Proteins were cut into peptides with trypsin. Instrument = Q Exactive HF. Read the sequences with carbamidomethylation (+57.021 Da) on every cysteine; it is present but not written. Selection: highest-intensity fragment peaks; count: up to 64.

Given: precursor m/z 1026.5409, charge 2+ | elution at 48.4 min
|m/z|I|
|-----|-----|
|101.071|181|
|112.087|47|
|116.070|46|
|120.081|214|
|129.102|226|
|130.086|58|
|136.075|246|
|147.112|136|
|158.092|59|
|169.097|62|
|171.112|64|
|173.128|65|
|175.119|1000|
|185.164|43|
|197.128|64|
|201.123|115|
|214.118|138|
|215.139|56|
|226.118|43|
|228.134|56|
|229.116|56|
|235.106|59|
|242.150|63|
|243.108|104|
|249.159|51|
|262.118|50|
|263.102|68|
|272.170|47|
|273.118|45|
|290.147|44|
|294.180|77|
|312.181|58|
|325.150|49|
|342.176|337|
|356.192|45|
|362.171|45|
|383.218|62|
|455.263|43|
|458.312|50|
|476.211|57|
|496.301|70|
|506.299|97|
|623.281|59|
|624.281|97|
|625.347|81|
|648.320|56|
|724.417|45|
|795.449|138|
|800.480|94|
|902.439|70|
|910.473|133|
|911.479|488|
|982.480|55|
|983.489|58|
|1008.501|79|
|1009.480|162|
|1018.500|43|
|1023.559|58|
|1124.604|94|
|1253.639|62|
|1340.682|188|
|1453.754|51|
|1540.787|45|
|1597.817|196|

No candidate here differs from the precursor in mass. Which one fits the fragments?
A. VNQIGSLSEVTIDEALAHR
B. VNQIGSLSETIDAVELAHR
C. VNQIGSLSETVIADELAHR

B, peptide VNQIGSLSETIDAVELAHR. b and y ions matched: 13 for A, 18 for B and 15 for C.

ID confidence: 99%
Annotation: 175.119 = y1 | 312.181 = y2 | 383.218 = y3 | 496.301 = y4 | 625.347 = y5 | 724.417 = y6 | 795.449 = y7 | 910.473 = y8 | 1023.559 = y9 | 1124.604 = y10 | 1253.639 = y11 | 1340.682 = y12 | 1453.754 = y13 | 1540.787 = y14 | 1597.817 = y15 | 214.118 = b2 | 342.176 = b3 | 455.263 = b4 | 158.092 = y1-NH3 | 911.479 = y17-NH3^2 | 325.150 = b3-NH3 | 171.112 = internal IG | 173.128 = internal SL-CO | 197.128 = internal TI-H2O | 201.123 = internal SL | 215.139 = internal TI | 229.116 = internal ID | 242.150 = internal QI | 243.108 = internal NQ | 356.192 = internal NQI | 101.071 = imm Q | 112.087 = imm R-NH3